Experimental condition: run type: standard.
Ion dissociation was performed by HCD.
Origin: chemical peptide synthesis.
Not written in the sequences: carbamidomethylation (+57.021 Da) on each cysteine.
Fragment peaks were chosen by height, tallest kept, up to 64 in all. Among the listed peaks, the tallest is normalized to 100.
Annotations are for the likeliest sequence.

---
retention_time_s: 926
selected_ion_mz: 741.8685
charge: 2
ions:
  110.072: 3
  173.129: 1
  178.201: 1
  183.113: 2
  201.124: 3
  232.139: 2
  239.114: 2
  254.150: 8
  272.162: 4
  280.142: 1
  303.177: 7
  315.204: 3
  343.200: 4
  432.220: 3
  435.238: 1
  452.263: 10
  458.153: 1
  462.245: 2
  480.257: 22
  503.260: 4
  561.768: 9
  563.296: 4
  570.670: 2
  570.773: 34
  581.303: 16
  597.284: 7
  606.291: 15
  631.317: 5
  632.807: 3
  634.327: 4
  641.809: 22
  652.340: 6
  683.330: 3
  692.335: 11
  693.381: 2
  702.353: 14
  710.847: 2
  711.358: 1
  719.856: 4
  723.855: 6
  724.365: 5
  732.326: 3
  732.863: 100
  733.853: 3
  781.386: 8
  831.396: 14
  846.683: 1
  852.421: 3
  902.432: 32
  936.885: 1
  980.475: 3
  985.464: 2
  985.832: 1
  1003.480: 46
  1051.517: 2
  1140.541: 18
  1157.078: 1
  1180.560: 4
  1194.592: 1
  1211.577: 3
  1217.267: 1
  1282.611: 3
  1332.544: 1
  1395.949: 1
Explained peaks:
232.139 → y2+ +GR
303.177 → y3+ +A
432.220 → y4+ +E
503.260 → y5+ +A
631.317 → y6+ +Q
702.353 → y7+ +A
831.396 → y8+ +E
902.432 → y9+ +A
1003.480 → y10+ +T
1140.541 → y11+ +H
570.773 → y11++
1211.577 → y12+ +A
606.291 → y12++
1282.611 → y13+ +A
641.809 → y13++
692.335 → y14++ +T
201.124 → b2+ +VT
272.162 → b3+ +A
343.200 → b4+ +A
480.257 → b5+ +H
581.303 → b6+ +T
652.340 → b7+ +A
781.386 → b8+ +E
852.421 → b9+ +A
980.475 → b10+ +Q
1051.517 → b11+ +A
1180.560 → b12+ +E
985.464 → y10-H2O+
561.768 → y11-H2O++
597.284 → y12-H2O++
632.807 → y13-H2O++
683.330 → y14-H2O++
183.113 → b2-H2O+
254.150 → b3-H2O+
462.245 → b5-H2O+
563.296 → b6-H2O+
634.327 → b7-H2O+
173.129 → a2+
315.204 → a4+
452.263 → a5+
732.863 → precursor-H2O++
239.114 → internal HT
280.142 → internal AAH
110.072 → immonium H
Possible identities: {"VTAAHTAEAQAEAGR": "99%"}
Modifications: none
Monoisotopic mass: 1481.7223 Da
Precursor error: +0.1 ppm
Neutral mass: 1481.722 Da